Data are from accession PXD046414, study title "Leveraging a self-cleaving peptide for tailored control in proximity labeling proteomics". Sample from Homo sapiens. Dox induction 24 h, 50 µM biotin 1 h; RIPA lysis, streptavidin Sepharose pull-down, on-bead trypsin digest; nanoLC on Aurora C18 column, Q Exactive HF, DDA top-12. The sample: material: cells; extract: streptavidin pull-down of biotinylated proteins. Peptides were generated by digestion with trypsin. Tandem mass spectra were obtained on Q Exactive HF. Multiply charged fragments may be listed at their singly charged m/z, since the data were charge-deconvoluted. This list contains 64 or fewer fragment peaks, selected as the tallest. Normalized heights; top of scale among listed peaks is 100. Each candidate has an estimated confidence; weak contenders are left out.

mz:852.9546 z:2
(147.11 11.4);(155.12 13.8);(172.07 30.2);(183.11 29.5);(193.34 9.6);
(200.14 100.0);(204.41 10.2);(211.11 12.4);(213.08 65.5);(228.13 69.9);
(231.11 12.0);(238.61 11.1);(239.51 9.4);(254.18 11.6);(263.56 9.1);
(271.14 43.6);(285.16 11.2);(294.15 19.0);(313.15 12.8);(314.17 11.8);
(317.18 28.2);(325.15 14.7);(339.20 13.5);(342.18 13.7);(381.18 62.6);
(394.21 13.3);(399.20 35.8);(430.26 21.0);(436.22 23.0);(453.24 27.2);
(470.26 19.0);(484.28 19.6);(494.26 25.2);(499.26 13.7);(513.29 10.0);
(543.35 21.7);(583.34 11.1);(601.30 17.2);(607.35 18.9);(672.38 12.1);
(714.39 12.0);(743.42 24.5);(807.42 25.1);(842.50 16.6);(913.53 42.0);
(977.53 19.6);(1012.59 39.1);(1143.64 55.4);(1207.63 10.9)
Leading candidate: NLNGVMVAVAELLSM[+15.9949]K
Reliability: very high
Modified residues: oxidation on M15 | Theoretical neutral mass: 1703.8950 Da | Protein: Histone-lysine N-methyltransferase 2D (KMT2D, O14686)
Matched peaks:
(147.11 11.4) [y_1];(155.12 13.8) [?];(172.07 30.2) [?];(183.11 29.5) [?];(193.34 9.6) [?];
(200.14 100.0) [a_2];(204.41 10.2) [?];(211.11 12.4) [b_2-NH3];(213.08 65.5) [?];(228.13 69.9) [b_2];
(231.11 12.0) [?];(238.61 11.1) [?];(239.51 9.4) [?];(254.18 11.6) [?];(263.56 9.1) [?];
(271.14 43.6) [NGV internal];(285.16 11.2) [?];(294.15 19.0) [y_2];(313.15 12.8) [?];(314.17 11.8) [AEL internal];
(317.18 28.2) [y_3-CH4SO];(325.15 14.7) [b_3-NH3];(339.20 13.5) [?];(342.18 13.7) [b_3];(381.18 62.6) [y_3];
(394.21 13.3) [?];(399.20 35.8) [b_4];(430.26 21.0) [y_4-CH4SO];(436.22 23.0) [?];(453.24 27.2) [?];
(470.26 19.0) [?];(484.28 19.6) [?];(494.26 25.2) [y_4];(499.26 13.7) [?];(513.29 10.0) [?];
(543.35 21.7) [y_5-CH4SO];(583.34 11.1) [?];(601.30 17.2) [?];(607.35 18.9) [y_5];(672.38 12.1) [?];
(714.39 12.0) [?];(743.42 24.5) [?];(807.42 25.1) [y_7];(842.50 16.6) [y_8-CH4SO];(913.53 42.0) [y_9-CH4SO];
(977.53 19.6) [y_9];(1012.59 39.1) [y_10-CH4SO];(1143.64 55.4) [y_11-CH4SO];(1207.63 10.9) [y_11]